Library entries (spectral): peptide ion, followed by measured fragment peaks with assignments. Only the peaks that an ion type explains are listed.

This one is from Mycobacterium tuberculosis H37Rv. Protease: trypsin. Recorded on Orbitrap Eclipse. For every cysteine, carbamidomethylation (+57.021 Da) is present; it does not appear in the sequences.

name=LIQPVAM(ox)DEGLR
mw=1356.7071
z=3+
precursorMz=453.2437
质荷比 & 相对强度 & 归属 \\
175.1188 & 595 & y1 \\
199.1805 & 999 & a2 \\
227.1758 & 267 & b2 \\
268.1653 & 139 & PVA internal \\
288.2039 & 142 & y2 \\
345.2255 & 823 & y3 \\
355.2347 & 281 & b3 \\
456.2584 & 166 & y4-H2O \\
474.2687 & 635 & y4 \\
557.2708 & 165 & y10-H2O++ \\
589.2957 & 865 & y5 \\
672.3362 & 372 & y6-CH4SO \\
736.3356 & 259 & y6 \\
743.3691 & 702 & y7-CH4SO \\
807.3729 & 347 & y7 \\
842.4413 & 333 & y8-CH4SO \\
$$$$
Confidence: confident

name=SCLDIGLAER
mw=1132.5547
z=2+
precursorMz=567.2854
质荷比 & 相对强度 & 归属 \\
175.1188 & 272 & y1 \\
220.0747 & 123 & a2 \\
248.0703 & 766 & b2 \\
358.1767 & 100 & y3-NH3 \\
375.2012 & 89 & y3 \\
476.1822 & 226 & b4 \\
545.3062 & 882 & y5 \\
658.3898 & 582 & y6 \\
773.4166 & 937 & y7 \\
886.5009 & 999 & y8 \\
$$$$
Confidence: confident